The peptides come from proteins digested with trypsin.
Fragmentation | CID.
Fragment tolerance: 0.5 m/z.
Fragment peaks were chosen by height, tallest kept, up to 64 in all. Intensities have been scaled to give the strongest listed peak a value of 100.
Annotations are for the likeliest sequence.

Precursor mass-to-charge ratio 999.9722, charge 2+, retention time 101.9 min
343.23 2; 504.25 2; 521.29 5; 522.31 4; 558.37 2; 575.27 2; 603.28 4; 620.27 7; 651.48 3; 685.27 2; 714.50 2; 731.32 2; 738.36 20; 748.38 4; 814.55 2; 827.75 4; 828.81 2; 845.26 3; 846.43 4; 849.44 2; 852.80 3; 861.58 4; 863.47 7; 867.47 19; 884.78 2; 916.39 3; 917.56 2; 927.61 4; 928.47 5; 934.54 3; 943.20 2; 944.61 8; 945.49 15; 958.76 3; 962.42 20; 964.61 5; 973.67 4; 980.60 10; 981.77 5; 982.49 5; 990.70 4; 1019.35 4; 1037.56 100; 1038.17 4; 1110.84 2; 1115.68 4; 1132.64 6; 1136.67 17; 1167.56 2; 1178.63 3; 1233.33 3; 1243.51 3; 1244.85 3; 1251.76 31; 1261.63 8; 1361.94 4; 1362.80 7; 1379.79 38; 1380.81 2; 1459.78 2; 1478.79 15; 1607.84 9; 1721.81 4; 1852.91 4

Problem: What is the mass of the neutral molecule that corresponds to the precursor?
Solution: 1997.930 Da. Working: subtract the proton mass 1.00728 from the m/z, then multiply by 2.

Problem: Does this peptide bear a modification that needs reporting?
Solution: No, there is none to report.

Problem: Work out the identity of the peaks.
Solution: 1037.56 y9, 1379.79 y12, 1251.76 y11, 738.36 y6, 962.42 b8, 867.47 y7, 1136.67 y10, 945.49 b8-NH3, 1478.79 y13, 980.60 y8, 1607.84 y14, 944.61 b8-H2O, 1261.63 b11, 1362.80 y12-NH3, 863.47 b7, 620.27 b5, 1132.64 b10, 521.29 b4, 981.77 y8+i, 748.38 b6, 1115.68 b10-NH3, 603.28 b5-NH3, 1852.91 b16, 861.58 y15²⁺, 846.43 b7-NH3, 1243.51 b11-H2O, 651.48 y5, 845.26 b7-H2O, 943.20 y16²⁺, 849.44 y7-H2O, 731.32 b6-NH3, 1380.81 y12+i, 1459.78 b13-H2O

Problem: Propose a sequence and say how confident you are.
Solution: {"NYNEVQDVGLESEDFLK": "99%"}